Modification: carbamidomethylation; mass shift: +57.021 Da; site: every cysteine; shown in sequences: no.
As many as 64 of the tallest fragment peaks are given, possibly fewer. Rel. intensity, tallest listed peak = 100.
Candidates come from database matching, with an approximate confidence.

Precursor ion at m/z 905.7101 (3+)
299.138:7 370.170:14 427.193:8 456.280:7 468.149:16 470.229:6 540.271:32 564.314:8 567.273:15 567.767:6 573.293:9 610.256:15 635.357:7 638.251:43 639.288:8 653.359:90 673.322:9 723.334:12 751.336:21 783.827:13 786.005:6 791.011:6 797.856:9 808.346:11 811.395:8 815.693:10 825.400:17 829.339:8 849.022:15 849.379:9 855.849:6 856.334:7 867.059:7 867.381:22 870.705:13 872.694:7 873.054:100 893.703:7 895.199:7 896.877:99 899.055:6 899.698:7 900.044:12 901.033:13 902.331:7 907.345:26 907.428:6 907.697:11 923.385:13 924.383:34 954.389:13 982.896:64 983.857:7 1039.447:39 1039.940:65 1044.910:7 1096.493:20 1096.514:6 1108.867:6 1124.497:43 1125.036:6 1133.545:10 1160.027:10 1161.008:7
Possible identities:
1. AT[+79.9663]GSAGLLGDPECEGSPPEHSPEQGR | low, 55%
2. ATGS[+79.9663]AGLLGDPECEGSPPEHSPEQGR | very low, 35%
Too few site-determining ions to place the modification firmly.
Taxon: Homo sapiens
Observed mass: 2714.108 Da
Assignments for the first candidate:
873.05  precursor-H3PO4³⁺
896.88  y16²⁺
653.36  b8-H3PO4
1039.94  y19²⁺ iso1
982.90  y18²⁺
638.25  b7
1124.50  y21²⁺
1039.45  y19²⁺
540.27  b7-H3PO4
751.34  b8
825.40  b10-H3PO4
468.15  b5
610.26  a7
567.27  y10²⁺
370.17  b5-H3PO4
783.83  y14²⁺
954.39  y17²⁺
923.39  b10
900.04  precursor-NH3³⁺
808.35  b9
1160.03  y22²⁺
1133.55  y10
673.32  y6
427.19  b6-H3PO4
639.29  y12²⁺
299.14  b4-H3PO4
899.70  precursor-H2O³⁺

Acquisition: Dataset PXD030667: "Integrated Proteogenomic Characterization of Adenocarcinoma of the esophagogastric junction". Origin (species): Homo sapiens. The peptides result from digestion with trypsin. Instrument used: autoflex.